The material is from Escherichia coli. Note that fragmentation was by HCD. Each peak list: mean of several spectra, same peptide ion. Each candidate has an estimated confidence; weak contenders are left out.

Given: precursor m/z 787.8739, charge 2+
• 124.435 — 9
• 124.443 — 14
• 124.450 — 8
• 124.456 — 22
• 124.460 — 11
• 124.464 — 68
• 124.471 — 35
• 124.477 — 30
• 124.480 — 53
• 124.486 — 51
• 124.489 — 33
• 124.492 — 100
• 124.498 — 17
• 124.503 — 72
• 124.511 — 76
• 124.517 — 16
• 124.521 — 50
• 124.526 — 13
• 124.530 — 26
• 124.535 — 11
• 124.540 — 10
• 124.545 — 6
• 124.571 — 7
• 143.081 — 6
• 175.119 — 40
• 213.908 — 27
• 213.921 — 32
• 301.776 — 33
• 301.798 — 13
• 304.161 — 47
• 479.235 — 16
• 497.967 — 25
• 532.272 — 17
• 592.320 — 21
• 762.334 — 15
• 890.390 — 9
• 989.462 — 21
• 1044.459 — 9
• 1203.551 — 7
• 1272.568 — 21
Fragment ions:
175.119,y1
762.334,y7
890.390,y8
989.462,y9
1203.551,y11
143.081,b2
Proposed peptide: AAQTDVVQSEADANR
Probability correct: 90%
PTMs: none; Calculated monoisotopic mass: 1573.7332 Da; Protein match: Uncharacterized protein YfgI (yfgI, P76573); Position in protein: 139-153